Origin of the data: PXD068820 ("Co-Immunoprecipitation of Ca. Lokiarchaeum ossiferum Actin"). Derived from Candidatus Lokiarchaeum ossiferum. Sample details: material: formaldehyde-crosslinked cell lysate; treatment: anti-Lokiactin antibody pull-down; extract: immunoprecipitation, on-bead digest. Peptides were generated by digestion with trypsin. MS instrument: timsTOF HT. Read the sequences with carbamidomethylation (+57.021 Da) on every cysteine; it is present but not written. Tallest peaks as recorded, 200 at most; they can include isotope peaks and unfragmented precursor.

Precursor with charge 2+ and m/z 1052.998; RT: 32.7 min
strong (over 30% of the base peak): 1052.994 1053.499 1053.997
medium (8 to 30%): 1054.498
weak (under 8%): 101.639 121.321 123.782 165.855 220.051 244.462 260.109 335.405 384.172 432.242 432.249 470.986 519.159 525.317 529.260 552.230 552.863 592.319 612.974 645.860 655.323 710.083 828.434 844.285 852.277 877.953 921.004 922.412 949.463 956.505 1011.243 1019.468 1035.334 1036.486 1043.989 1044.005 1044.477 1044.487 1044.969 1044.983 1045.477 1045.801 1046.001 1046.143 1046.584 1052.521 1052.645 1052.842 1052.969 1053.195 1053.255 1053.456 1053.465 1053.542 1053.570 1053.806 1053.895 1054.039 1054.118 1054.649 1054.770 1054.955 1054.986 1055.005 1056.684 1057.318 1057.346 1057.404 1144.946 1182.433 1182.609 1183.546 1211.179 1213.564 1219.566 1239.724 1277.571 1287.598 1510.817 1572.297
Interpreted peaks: 260.109 b2, 432.249 y4, 529.260 y5-H2O, 655.323 b6-NH3, 828.434 b7, 1019.468 y10, 1043.989 precursor-H2O++, 1044.477 precursor-NH3++, 1044.487 precursor-H2O++ isotope, 1044.983 precursor-H2O++ 2nd isotope, 1045.477 precursor-H2O++ 3rd isotope, 1052.994 precursor++, 1183.546 b10-NH3, 1277.571 y12, 1287.598 b11
Suggested sequence: QMEVLAREENSGVDDADVK
Conf.: 0.90
Other possibilities: none
Mods: none; Elemental formula: C85H141N25O35S; Matched intensity: 33%; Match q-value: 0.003; Protein: Chromosome partition protein Smc (NEF87_002546, A0ABY6HUL0); Protein's organism: Candidatus Lokiarchaeum